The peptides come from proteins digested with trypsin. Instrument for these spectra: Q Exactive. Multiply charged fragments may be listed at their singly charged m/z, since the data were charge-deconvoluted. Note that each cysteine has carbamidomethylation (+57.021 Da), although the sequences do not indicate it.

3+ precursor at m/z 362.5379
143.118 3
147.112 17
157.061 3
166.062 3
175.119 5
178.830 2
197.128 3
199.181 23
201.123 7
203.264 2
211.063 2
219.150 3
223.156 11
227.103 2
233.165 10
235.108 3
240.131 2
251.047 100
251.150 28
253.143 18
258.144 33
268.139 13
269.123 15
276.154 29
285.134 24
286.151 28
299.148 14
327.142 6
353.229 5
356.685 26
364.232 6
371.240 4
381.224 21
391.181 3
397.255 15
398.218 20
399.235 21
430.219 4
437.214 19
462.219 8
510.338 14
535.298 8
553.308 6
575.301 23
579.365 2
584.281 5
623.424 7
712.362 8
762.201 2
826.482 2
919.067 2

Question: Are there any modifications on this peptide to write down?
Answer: No, there is none to report.

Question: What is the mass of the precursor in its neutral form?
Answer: It comes to 1084.592 Da, via (m/z − 1.00728) × 3.

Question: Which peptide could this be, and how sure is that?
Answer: LLFHLADEK
Confidence: 99%

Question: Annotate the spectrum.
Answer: 147.112 [y1], 276.154 [y2], 391.181 [y3], 462.219 [y4], 575.301 [y5], 712.362 [y6], 356.685 [y6++], 430.219 [y7++], 258.144 [y2-H2O], 199.181 [a2], 398.218 [LFH internal], 437.214 [HLAD internal]